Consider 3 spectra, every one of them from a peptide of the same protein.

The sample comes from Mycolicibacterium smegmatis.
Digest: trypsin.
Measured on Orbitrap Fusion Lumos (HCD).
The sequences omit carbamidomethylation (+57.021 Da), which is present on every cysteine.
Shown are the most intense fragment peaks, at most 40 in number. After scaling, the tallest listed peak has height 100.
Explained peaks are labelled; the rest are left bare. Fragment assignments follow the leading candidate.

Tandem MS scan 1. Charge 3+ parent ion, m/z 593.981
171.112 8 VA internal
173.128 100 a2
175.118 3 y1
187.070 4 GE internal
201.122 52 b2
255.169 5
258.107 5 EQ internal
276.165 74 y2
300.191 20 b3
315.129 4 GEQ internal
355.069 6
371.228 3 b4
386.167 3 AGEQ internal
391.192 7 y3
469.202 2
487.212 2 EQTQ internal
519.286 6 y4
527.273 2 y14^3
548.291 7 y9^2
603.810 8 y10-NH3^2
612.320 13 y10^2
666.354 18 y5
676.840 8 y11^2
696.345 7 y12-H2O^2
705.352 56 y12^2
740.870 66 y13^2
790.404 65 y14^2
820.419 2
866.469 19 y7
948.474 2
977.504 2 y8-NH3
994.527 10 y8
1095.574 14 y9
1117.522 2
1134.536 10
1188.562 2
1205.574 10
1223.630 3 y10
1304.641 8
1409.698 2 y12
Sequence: SIVAGEQTQTVFKDTR
Probability correct: 0.99

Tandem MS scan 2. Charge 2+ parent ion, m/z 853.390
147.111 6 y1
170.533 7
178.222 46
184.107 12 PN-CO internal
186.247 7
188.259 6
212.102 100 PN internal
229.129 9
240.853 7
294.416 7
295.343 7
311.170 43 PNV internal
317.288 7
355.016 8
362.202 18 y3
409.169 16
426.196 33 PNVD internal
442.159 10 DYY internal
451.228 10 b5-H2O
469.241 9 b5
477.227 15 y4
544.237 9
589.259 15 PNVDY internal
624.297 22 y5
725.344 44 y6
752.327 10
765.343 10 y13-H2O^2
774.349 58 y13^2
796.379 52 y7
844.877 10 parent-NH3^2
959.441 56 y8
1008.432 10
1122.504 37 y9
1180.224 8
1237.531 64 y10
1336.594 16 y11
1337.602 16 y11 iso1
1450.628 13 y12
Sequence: GTPNVDYYATFDNTK
Probability correct: 0.99

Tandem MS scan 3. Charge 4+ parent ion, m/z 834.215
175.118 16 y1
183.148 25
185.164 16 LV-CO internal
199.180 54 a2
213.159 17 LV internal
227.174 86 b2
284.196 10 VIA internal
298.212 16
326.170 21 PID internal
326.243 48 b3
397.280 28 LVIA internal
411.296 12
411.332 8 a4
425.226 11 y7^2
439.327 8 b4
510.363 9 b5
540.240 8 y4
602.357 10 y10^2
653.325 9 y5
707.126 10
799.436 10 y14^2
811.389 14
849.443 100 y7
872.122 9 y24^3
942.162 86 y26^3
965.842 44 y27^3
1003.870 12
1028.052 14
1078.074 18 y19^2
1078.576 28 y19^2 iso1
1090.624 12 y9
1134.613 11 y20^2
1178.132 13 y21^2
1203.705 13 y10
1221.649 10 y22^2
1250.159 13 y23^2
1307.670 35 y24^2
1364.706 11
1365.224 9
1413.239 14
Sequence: LLVIAPIDGSSLTNTLQHAADLKIPVISYDR
Probability correct: 0.99

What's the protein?
ABC transporter (MSMEG_1704, A0QT42).

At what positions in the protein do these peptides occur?
LLVIAPIDGSSLTNTLQHAADLKIPVISYDR (97-127), GTPNVDYYATFDNTK (131-145), SIVAGEQTQTVFKDTR (285-300).

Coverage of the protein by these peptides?
17% of the protein: 62 of 365 residues.